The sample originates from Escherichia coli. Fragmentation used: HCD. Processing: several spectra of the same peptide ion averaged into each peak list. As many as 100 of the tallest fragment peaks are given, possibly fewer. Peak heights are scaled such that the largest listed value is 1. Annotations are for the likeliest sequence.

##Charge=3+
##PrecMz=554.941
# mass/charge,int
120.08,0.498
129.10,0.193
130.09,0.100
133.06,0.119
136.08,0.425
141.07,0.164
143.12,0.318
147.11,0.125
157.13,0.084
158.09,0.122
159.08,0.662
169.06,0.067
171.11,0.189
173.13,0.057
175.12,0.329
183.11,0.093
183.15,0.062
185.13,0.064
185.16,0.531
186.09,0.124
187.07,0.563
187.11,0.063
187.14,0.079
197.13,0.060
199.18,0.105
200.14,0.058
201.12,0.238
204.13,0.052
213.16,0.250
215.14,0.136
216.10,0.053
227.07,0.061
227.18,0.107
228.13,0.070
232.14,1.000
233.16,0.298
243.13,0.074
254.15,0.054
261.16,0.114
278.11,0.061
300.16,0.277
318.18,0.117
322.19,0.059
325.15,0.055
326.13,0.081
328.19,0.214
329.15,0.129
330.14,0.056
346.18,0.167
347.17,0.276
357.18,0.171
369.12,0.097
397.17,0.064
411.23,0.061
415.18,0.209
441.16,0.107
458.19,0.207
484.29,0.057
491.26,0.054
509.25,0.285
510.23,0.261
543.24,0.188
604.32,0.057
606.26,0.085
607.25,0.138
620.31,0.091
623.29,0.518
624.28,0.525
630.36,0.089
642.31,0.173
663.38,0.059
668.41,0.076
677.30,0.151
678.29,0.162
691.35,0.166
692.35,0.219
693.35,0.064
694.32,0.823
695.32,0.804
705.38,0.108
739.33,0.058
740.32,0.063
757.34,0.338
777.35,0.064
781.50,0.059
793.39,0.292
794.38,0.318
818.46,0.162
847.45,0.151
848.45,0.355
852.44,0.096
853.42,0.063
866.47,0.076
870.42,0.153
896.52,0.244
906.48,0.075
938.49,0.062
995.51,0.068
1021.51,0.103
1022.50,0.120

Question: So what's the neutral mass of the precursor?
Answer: That works out to 1661.801 Da: (m/z − 1.00728) × 3.

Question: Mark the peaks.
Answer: 175.12 (y1+ +R); 232.14 (y2+ +G); 346.18 (y3+ +N); 509.25 (y4+ +Y); 623.29 (y5+ +N); 694.32 (y6+ +A); 793.39 (y7+ +V); 906.48 (y8+ +I); 1021.51 (y9+ +D); 415.18 (b4+); 543.24 (b5+ +Q); 642.31 (b6+ +V); 757.34 (b7+ +D); 870.42 (b8+ +I); 158.09 (y1-NH3+); 329.15 (y3-NH3+); 677.30 (y6-NH3+); 227.07 (b2-H2O+); 397.17 (b4-H2O+); 739.33 (b7-H2O+); 328.19 (VDI internal); 136.08 (immonium Y); 1022.50 (y9+ M+1)

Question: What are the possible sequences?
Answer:
#1 (cm)-DALGQVDIVANYNGR (confidence 99%)

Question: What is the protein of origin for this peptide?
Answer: 2-isopropylmalate synthase (leuA, P09151), residues 459 to 473.